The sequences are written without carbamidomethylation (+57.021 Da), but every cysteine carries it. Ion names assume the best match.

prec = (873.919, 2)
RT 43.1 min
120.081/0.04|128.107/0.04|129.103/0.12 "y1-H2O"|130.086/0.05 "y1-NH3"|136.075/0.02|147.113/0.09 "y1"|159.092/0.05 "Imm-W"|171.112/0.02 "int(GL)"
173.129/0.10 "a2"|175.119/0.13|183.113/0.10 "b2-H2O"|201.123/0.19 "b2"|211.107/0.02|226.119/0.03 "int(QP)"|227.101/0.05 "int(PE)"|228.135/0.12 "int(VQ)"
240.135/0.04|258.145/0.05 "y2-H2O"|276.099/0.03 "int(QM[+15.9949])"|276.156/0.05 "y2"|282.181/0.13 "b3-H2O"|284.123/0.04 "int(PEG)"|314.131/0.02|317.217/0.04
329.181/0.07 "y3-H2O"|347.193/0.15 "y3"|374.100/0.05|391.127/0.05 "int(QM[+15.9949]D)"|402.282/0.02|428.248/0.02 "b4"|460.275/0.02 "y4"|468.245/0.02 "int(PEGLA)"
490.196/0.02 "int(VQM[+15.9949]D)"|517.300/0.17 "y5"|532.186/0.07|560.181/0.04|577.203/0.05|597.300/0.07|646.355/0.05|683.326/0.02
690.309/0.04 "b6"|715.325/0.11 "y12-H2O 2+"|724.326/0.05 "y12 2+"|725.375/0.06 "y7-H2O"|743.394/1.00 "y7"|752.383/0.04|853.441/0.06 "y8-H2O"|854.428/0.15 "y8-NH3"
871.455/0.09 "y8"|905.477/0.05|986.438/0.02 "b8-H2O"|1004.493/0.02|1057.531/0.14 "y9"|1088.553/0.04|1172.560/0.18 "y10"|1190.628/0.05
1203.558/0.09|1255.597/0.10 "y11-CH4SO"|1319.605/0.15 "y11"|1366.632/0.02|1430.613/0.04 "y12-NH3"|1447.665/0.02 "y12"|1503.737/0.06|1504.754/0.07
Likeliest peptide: VTVQM[+15.9949]DWQPEGLAEK [0.99]
Modified residues: oxidation on M5
Formula: C76H119N19O26S
Monoisotopic mass: 1745.8294 Da
Share of listed intensity explained: 77%
Bonds covered: 12 of 14
Protein match: Coenzyme Q-binding protein COQ10 START domain-containing protein (FRAAL6787, Q0RAY0)
Residues: 98-112
Measured neutral mass: 1745.823 Da
Order not shown by the fragments: V1-T2, P9-E10

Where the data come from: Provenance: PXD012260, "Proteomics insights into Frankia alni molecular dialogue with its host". The sample was sourced from Frankia alni ACN14a. Recorded for this sample: strain: ACN14a. Digestion of the proteins employed trypsin. Instrument = Q Exactive.